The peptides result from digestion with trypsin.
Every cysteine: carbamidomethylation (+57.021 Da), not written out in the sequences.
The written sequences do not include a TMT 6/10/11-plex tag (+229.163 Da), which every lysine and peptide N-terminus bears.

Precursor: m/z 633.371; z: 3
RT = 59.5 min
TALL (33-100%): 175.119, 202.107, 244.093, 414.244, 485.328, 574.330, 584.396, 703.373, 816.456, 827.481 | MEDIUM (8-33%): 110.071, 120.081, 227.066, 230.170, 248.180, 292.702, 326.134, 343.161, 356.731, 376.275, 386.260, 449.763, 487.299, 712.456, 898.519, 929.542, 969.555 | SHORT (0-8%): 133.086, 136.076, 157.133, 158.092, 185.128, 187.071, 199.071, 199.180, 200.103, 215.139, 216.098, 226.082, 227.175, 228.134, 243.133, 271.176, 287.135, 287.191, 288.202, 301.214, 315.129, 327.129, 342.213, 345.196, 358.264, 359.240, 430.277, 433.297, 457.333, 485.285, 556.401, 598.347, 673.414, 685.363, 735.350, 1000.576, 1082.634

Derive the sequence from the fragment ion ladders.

A neutral mass of 1897.091 Da follows from the precursor at m/z 633.371 with charge 3+.

y ladder, read from the C-terminal end, beginning with water plus a proton (19.018):
y1 175.119: +156.101 = R
y2 288.202: +113.083 = L/I
y3 359.240: +71.038 = A
y4 430.277: +71.037 = A
y5 487.299: +57.022 = G
y6 574.330: +87.031 = S
y7 703.373: +129.043 = E
y8 816.456: +113.083 = L/I
y9 929.542: +113.086 = L/I
y10 1000.576: +71.034 = A
Step from the final y ion to the whole peptide (MH+): 897.52 = a gap (residues unknown)

b ladder, read from the N-terminal end, beginning with a proton (1.007):
b1 287.191: +286.184 = G with the terminal +229.16
b2 386.260: +99.069 = V
b3 485.328: +99.068 = V
b4 584.396: +99.068 = V
b5 712.456: +128.060 = Q
b6 827.481: +115.025 = D
b7 898.519: +71.038 = A
b8 969.555: +71.036 = A
b9 1082.634: +113.079 = L/I

Calculated mass 1897.084 Da; matched peptide GVVVQDAALLESGAAIR. The ladders do not distinguish L from I.

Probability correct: 99%
Peak labels: 157.133 AL-CO internal; 158.092 y1-NH3+; 175.119 y1+; 185.128 AL internal; 187.071 DA internal; 199.180 LL-CO internal; 200.103 GAA internal; 215.139 LE-CO internal; 216.098 SGA internal; 227.175 LL internal; 228.134 VQ internal; 230.170 intact tag; 243.133 LE internal; 244.093 QD internal; 271.176 y2-NH3+; 287.135 SGAA internal; 287.191 b1+; 288.202 y2+; 315.129 QDA internal; 342.213 y3-NH3+; 343.161 VQD internal; 358.264 a2+; 359.240 y3+; 386.260 b2+; 430.277 y4+; 457.333 a3+; 485.328 b3+; 487.299 y5+; 556.401 a4+; 574.330 y6+; 584.396 b4+; 685.363 y7-H2O+; 703.373 y7+; 712.456 b5+; 816.456 y8+; 827.481 b6+; 898.519 b7+; 929.542 y9+; 969.555 b8+; 1000.576 y10+; 1082.634 b9+